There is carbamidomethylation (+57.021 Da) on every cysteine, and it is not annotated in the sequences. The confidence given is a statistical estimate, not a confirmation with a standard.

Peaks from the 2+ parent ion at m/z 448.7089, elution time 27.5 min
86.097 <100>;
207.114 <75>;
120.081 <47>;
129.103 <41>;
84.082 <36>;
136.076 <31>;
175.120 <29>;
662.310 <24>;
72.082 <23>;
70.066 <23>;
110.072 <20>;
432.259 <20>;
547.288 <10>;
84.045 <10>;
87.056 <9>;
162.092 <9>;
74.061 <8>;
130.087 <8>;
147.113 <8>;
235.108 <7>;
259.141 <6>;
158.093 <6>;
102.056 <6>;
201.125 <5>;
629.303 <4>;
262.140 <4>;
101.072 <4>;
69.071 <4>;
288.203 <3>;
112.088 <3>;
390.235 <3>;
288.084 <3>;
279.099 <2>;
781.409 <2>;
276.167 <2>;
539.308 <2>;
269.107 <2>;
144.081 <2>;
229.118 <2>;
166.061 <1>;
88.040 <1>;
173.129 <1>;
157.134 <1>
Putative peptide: SFDDGVTR - confident
Mods: none
Chemical formula: C37H57N11O15
Calculated mass: 895.4036 Da
Bond coverage: 5 of 7
Precursor neutral mass: 895.403 Da
Labelled peaks:
175.120 → y1+
276.167 → y2+
432.259 → y4+
547.288 → y5+
662.310 → y6+
235.108 → b2+
158.093 → y1-NH3+
259.141 → y2-NH3+
207.114 → a2+
173.129 → VT-CO internal
201.125 → VT internal
288.084 → DDG internal
72.082 → immonium V
74.061 → immonium T
88.040 → immonium D
112.088 → immonium R-NH3
120.081 → immonium F

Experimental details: The sample material stems from Arabidopsis thaliana. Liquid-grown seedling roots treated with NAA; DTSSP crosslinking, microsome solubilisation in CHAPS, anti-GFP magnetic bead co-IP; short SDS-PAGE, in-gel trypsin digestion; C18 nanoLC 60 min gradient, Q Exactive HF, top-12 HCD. Experimental condition: strain: Col-0; material: roots; treatment: naphthyl acetic acid; dose: 5 µM; time: 3 days after treatment (17 days growth); medium: 0.3x Murashige and Skoog, 1% sucrose, liquid; extract: anti-GFP co-immunoprecipitation of crosslinked microsomes. Proteins were digested with trypsin.